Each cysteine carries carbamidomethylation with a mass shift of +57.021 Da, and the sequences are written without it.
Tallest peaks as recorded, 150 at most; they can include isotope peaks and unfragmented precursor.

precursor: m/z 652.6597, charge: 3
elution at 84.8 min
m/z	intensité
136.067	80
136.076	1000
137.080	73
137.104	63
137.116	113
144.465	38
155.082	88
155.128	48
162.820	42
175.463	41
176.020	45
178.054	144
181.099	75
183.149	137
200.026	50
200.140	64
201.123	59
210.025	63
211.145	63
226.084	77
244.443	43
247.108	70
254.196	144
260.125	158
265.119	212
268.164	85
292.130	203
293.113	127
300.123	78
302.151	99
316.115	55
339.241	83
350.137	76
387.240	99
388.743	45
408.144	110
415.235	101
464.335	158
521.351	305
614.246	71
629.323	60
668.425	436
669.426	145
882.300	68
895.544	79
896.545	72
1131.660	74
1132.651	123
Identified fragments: 136.076 -> immonium Y, 137.080 -> immonium Y M+1, 137.116 -> y(1)-H2O, 155.082 -> int(GP), 155.128 -> y(1), 183.149 -> int(PL-CO), 211.145 -> int(PL), 254.196 -> y(2), 265.119 -> a(2), 268.164 -> int(GPL), 292.130 -> int(YQ), 293.113 -> b(2), 302.151 -> int(FGP), 316.115 -> int(EDA), 350.137 -> int(DAY), 408.144 -> b(3), 415.235 -> int(IFGP), 464.335 -> y(4), 521.351 -> y(5), 668.425 -> y(6), 669.426 -> y(6) M+1, 895.544 -> y(8), 896.545 -> y(8) M+1
First choice: YEDAYQYQNIFGPLVK[Label:13C(6)15N(2)]
Reliability: almost certain
Formula: C86[13C]6H130N18[15N]2O27
Matched intensity: 68%
Species: Homo sapiens
Observed mass: 1954.957 Da
Order not shown by the fragments: Y1-E2, A4-Q8, N9-I10, P13-L14

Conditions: Species: Homo sapiens. Sample details: strain: HEK293; material: cells; extract: streptavidin pulldown; silac mix: light naive cells vs heavy SBP-tagged eIF4A1-expressing cells. The protease here was trypsin. Acquisition was done on Q Exactive.